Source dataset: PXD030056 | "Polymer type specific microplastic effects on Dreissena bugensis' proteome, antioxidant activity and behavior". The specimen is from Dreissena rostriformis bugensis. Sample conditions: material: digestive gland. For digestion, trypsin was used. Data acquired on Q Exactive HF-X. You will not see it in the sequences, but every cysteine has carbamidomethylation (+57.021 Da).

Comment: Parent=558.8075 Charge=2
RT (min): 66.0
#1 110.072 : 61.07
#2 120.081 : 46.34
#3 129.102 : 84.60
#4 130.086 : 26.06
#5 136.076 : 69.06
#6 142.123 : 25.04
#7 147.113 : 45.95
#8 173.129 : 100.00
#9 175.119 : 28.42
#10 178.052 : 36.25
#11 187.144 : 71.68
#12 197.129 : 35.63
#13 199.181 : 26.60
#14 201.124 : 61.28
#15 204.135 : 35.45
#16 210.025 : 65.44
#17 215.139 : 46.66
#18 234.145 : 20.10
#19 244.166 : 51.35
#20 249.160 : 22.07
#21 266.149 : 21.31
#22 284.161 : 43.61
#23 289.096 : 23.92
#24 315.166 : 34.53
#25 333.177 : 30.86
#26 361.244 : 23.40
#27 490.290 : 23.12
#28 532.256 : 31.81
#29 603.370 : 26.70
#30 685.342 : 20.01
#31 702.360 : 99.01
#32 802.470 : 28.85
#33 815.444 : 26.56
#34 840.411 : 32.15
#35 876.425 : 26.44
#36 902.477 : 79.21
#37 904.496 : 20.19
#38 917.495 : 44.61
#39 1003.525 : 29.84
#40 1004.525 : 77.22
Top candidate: ITSLGLCQPK (secure)
Elemental formula: C48H85N13O15S
Theoretical neutral mass: 1115.6009 Da
Matched intensity: 39%
Bonds covered: 7 of 9
Observed mass: 1115.600 Da
Order taken from the database: G5-L6, C7-Q8
Fragment annotation: 147.113 y1; 244.166 y2; 532.256 y4; 702.360 y6; 815.444 y7; 902.477 y8; 1003.525 y9; 215.139 b2; 129.102 y1-H2O; 130.086 y1-NH3; 197.129 b2-H2O; 284.161 b3-H2O; 187.144 a2